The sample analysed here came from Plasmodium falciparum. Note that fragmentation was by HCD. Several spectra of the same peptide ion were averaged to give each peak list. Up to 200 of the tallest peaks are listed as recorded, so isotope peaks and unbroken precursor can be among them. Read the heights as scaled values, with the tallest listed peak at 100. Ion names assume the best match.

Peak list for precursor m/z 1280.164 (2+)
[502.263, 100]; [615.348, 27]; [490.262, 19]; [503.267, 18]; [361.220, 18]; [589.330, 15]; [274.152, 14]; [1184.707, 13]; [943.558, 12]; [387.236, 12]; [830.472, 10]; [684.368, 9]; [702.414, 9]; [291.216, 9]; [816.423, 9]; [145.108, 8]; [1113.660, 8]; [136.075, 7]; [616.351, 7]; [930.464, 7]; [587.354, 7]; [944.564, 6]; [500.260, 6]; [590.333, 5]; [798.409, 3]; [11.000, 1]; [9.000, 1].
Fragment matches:
whole tag	145.108
b(1)	274.152
y(3)	361.220
b(2)	387.236
y(4)	490.262
b(3)	502.263
b(3) isotope	503.267
a(4)	587.354
y(5)	589.330
y(5) isotope	590.333
b(4)	615.348
b(4) isotope	616.351
b(5)-H2O	684.368
y(6)	702.414
b(6)-H2O	798.409
b(6)	816.423
y(7)	830.472
b(7)	930.464
y(8)	943.558
y(8) isotope	944.564
y(10)	1113.660
y(11)	1184.707
Peptide matches:
1) [iTRAQ4plex]-ELDLSNNC[Carbamidomethyl]LGDAGILQLVESVR [firm]
Intensity explained: 94%